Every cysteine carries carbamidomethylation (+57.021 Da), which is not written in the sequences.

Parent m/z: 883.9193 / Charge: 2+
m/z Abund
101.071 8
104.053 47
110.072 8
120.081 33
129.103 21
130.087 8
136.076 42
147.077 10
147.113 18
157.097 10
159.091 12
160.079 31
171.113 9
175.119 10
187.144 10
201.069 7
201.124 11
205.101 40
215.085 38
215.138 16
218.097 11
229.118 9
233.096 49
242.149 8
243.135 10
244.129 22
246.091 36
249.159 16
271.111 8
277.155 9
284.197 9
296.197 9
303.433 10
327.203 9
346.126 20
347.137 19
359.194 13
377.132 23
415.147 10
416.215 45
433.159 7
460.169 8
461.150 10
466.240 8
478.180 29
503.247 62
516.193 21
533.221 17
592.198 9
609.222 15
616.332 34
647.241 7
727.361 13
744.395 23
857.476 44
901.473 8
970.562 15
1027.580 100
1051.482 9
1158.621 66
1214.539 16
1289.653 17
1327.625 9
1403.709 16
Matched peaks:
ion	m/z
immonium Q	101.071
immonium M	104.053
y1-H2O	129.103
y1-NH3	130.087
y1	147.113
internal GL	171.113
internal LS	201.124
a2	205.101
b2-H2O	215.085
internal MN-CO	218.097
b2	233.096
internal LQ	242.149
y2-H2O	244.129
internal MN	246.091
internal GLL	284.197
b3-H2O	346.126
internal TMN	347.137
y3	359.194
internal MNM	377.132
y4	416.215
b4-H2O	460.169
b4-NH3	461.150
b4	478.180
y5	503.247
b5-NH3	592.198
b5	609.222
y6	616.332
y7-NH3	727.361
y7	744.395
y8	857.476
y9	970.562
y10	1027.580
y11	1158.621
y12	1289.653
y13	1403.709
Candidate: MTMNMMGLLQLSGPDK
Match probability: 99%
Modified residues: none
Calculated mass: 1765.8235 Da
Explained intensity: 70%
Bonds covered: 13 of 15
Protein match: Inter alpha-trypsin inhibitor, heavy chain 4 (Itih4, A6X935)
Protein's organism: Mus musculus
Order taken from the database: M1-T2, P14-D15

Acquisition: The study's record names Homo sapiens and Mus musculus. Enzyme: trypsin. Fragmentation technique: HCD.